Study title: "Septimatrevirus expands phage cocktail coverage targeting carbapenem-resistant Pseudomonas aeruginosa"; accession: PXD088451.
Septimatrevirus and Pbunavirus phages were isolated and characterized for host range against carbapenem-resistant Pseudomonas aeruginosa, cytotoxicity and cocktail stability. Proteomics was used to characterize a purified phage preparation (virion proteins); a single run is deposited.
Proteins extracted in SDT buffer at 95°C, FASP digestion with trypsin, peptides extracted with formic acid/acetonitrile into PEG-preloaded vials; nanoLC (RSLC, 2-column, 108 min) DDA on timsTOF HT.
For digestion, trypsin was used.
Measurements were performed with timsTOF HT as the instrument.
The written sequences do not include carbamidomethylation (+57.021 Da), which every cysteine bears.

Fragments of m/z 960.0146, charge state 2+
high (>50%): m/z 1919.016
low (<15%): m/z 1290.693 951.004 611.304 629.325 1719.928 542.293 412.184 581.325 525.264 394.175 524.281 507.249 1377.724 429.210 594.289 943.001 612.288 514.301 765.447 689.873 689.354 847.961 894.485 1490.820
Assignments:
- b5-NH3, 412.184
- b5, 429.210
- a6, 514.301
- b6-H2O, 524.281
- b6-NH3, 525.264
- b6, 542.293
- y5, 581.325
- b7-H2O, 611.304
- b7-NH3, 612.288
- b7, 629.325
- y13²⁺, 689.354
- y7, 765.447
- y8, 894.485
- parent-H2O²⁺, 951.004
- y12, 1290.693
- y13, 1377.724
- y14, 1490.820
- y17, 1719.928
- parent, 1919.016
Assignment: QAAGTLSPADLEALSAYLK (probable)
Matched intensity: 94%
Bond coverage: 7 of 18
Observed mass: 1918.015 Da